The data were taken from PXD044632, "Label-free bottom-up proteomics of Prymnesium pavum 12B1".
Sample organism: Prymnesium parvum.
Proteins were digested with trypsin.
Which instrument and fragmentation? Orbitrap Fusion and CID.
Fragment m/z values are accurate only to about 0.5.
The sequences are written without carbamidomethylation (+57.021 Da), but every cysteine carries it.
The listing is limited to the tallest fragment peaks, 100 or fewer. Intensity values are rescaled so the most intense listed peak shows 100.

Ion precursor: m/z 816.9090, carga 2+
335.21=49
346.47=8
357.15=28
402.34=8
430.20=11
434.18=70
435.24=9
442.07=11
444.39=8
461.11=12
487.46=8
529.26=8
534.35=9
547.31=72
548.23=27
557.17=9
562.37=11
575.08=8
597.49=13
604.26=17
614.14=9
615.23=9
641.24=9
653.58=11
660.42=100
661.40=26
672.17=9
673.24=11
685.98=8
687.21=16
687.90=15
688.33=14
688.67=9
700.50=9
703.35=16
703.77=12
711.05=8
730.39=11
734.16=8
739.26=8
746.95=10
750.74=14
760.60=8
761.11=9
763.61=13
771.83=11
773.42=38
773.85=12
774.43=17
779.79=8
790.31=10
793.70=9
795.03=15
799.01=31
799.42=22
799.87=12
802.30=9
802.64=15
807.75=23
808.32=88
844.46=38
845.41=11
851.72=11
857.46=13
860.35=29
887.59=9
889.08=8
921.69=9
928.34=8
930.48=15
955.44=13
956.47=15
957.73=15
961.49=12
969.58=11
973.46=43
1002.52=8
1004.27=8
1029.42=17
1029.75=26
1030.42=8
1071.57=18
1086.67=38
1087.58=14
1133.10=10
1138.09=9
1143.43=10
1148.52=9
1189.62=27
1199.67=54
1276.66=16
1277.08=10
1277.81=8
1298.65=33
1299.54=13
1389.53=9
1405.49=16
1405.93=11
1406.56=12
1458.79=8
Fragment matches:
- 335.21: y2
- 357.15: b3
- 434.18: y3
- 435.24: y3 iso1
- 529.26: y4-H2O
- 547.31: y4
- 548.23: y4 iso1
- 604.26: b5
- 660.42: y5
- 703.35: y12++
- 773.42: y6
- 808.32: precursor-H2O++
- 844.46: y7
- 845.41: y7 iso1
- 860.35: b8
- 955.44: b9-H2O
- 973.46: b9
- 1086.67: b10
- 1087.58: b10 iso1
- 1189.62: y10
- 1199.67: b11
- 1276.66: y11
- 1298.65: b12
- 1299.54: b12 iso1
- 1458.79: b13
Best hit: VQESCGQAILLVCR (near certain)
Modified residues: only the fixed ones; Chemical formula: C67H117N21O22S2; Share of listed intensity explained: 49%; Backbone bonds with an ion: 11 of 13; From protein: PH domain-containing protein (AB1Y20_012055, A0AB34IN20); Observed mass: 1631.803 Da; Stretches of unproven order: V1-Q2, G6-Q7